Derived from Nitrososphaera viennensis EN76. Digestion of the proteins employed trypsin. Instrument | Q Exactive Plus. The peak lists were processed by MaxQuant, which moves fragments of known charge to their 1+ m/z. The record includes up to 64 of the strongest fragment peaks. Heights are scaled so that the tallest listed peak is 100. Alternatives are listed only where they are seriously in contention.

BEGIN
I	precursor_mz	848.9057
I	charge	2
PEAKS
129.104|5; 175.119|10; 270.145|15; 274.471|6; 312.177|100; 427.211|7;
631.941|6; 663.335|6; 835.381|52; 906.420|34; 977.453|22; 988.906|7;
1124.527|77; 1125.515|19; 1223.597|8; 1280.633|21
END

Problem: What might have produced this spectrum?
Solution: TSVEGVFAAGDVHDHR
Chance of being right: 99%
Alternatives: nothing close

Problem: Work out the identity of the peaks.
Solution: 175.12 -> y1, 270.15 -> b3-H2O, 312.18 -> y2, 427.21 -> y3, 663.34 -> y5, 835.38 -> y7, 906.42 -> y8, 977.45 -> y9, 1124.53 -> y10, 1223.60 -> y11, 1280.63 -> y12